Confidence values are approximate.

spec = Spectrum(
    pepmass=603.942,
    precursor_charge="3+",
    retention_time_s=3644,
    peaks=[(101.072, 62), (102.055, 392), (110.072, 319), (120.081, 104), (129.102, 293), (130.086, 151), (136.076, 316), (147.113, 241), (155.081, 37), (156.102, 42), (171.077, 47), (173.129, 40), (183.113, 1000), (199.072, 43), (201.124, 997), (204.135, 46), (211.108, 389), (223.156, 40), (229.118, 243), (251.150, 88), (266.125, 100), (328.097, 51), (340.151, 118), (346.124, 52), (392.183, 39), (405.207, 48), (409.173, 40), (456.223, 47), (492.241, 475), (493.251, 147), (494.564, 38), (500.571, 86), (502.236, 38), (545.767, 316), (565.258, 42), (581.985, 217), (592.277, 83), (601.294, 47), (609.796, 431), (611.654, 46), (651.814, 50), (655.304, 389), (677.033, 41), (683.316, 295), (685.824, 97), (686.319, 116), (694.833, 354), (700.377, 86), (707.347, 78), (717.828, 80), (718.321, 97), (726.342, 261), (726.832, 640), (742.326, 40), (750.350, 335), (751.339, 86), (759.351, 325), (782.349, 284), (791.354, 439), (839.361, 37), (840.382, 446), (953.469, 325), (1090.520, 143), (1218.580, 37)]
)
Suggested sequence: EVESM[Oxidation]GAHLNAYSTRE (0.99)
Modifications: oxidation on M5 | Monoisotopic mass: 1808.7999 Da | Share of listed intensity explained: 67% | Backbone bonds with an ion: 11 of 15 | Protein: Cytochrome b-c1 complex subunit 1, mitochondrial (UQCRC1, P31930) | Location: 112-127 | Species: Homo sapiens | Observed mass: 1808.804 Da | Order taken from the database: E1-V2, G6-A7, T14-E16
What each peak is:
201.124 → a_2
726.832 → y_13++
492.241 → y_4
840.382 → y_7
791.354 → y_14++
609.796 → y_11++
102.055 → a_1
211.108 → b_2-H2O
655.304 → y_5
694.833 → y_13-CH4SO++
759.351 → y_14-CH4SO++
953.469 → y_8
110.072 → Imm-H
136.076 → Imm-Y
545.767 → y_9++
683.316 → y_12++
782.349 → y_14-H2O++
726.342 → y_6
229.118 → b_2
1090.520 → y_9
340.151 → b_3-H2O
266.125 → int GAH
718.321 → y_13-NH3++
251.150 → int HL
717.828 → y_13-H2O++
405.207 → y_3
223.156 → int HL-CO
1218.580 → y_11

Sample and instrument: The sample analysed here came from Homo sapiens. Sample conditions: method: Q Exactive, LC-MS/MS. Peptides were fragmented with HCD.